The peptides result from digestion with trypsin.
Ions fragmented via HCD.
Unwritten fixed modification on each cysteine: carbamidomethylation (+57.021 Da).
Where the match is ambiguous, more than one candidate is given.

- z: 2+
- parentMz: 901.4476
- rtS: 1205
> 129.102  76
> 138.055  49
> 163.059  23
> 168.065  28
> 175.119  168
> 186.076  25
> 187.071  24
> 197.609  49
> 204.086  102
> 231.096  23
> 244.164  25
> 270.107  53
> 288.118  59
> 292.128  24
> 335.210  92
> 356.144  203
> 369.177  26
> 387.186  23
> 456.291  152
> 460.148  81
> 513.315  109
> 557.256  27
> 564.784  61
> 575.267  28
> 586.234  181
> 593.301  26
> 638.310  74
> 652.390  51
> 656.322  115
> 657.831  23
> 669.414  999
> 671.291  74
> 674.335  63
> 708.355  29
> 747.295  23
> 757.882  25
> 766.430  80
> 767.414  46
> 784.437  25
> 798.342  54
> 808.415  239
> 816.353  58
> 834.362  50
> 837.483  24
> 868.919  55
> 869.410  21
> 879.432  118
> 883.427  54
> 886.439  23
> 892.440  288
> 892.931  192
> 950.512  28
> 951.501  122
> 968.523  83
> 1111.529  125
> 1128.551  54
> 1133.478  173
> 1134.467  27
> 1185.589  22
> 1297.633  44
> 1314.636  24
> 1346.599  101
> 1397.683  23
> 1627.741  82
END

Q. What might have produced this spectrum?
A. GETVTSVCPSN[Deamidated]GRPIAR
ID confidence: secure
Competing matches: none

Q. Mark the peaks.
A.
y1	175.119
y4	456.291
y6	669.414
y7	784.437
y9	968.523
y10	1128.551
y10^2	564.784
y12	1314.636
y12^2	657.831
y13^2	708.355
y14^2	757.882
y15^2	808.415
b2	187.071
b3	288.118
b4	387.186
b6	575.267
b7	674.335
b8	834.362
b11	1133.478
b13	1346.599
y6-17	652.390
y7-17	767.414
y9-18	950.512
y9-17	951.501
y10-17	1111.529
y12-17	1297.633
y13-18	1397.683
b3-18	270.107
b4-18	369.177
b6-18	557.256
b7-18	656.322
b8-18	816.353
parent-18^2	892.440
parent-17^2	892.931
int. ET	231.096
int. CPSN[Deamidated]	460.148